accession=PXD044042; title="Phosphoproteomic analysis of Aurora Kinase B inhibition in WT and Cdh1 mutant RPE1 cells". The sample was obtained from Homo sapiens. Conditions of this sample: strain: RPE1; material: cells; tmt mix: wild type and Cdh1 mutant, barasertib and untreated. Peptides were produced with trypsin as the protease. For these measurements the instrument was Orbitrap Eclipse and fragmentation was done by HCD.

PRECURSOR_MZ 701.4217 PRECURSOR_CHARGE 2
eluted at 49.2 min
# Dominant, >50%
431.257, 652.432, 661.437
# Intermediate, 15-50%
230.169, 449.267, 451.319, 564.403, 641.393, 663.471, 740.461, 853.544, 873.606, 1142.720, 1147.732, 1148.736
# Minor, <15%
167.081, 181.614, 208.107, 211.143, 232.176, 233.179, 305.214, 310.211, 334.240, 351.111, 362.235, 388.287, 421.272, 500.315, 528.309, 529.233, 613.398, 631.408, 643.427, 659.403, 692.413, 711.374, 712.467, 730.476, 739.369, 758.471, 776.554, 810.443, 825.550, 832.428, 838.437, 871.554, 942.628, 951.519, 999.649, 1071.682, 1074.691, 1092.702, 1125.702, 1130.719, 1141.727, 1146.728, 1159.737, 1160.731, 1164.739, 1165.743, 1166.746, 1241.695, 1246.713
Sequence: [+304.2071]-GS[+79.9663]PLVLK[+304.2071] (confident)
Calculated monoisotopic mass: 1400.8289 Da | Precursor mass error: -0.1 ppm | Matched intensity: 57% | Bonds covered: 6 of 6 | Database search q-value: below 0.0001 | From protein: Ankyrin repeat domain-containing protein 11 (ANKRD11, Q6UB99) | Taxon: Homo sapiens | Order not fixed by the main ion series: none
Peaks accounted for:
mz,ion
451.319,y1
564.403,y2
663.471,y3
776.554,y4
873.606,y5
362.235,b1
529.233,b2
739.369,b4
838.437,b5
951.519,b6
942.628,y6-H3PO4
431.257,b2-H3PO4
528.309,b3-H3PO4
641.393,b4-H3PO4
740.461,b5-H3PO4
853.544,b6-H3PO4
334.240,a1
711.374,a4
810.443,a5
652.432,p-H3PO4++
692.413,p-H2O++
211.143,int. PL
310.211,int. PLV
305.214,whole tag